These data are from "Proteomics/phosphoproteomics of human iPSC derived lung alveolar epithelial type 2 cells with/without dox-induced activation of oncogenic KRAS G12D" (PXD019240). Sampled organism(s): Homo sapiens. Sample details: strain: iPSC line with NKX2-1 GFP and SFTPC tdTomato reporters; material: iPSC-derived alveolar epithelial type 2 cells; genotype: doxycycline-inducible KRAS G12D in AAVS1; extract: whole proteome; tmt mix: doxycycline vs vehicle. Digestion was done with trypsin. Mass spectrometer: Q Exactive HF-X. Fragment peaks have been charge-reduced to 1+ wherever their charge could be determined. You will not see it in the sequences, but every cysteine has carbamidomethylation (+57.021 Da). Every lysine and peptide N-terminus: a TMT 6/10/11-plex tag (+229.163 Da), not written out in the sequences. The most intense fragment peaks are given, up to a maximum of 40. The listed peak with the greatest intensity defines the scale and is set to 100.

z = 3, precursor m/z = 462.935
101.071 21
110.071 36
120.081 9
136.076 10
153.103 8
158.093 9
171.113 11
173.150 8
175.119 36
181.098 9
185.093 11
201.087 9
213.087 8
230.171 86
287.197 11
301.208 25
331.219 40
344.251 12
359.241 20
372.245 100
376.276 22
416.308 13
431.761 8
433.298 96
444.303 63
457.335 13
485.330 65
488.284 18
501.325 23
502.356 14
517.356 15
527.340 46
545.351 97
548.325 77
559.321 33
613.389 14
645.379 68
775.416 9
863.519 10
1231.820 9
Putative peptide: AALQSQAEALR
Match confidence: firm, 99%
Other possibilities: none close
PTMs: only the fixed ones
Elemental formula: C56[13C]4H104N17[15N]O19
Share of listed intensity explained: 38%
Bonds covered: 8 of 10
Protein: Immunity-related GTPase family Q protein (IRGQ, Q8WZA9)
Observed mass: 1385.783 Da
Residues the ladder does not order: S5-Q6, A9-L10
Explained peaks:
mz,ion
372.245,b2
230.171,whole tag
485.330,b3
175.119,y1
559.321,y5
301.208,b1
101.071,imm. Q
359.241,y3
488.284,y4
613.389,b4
457.335,a3
344.251,a2
158.093,y1-NH3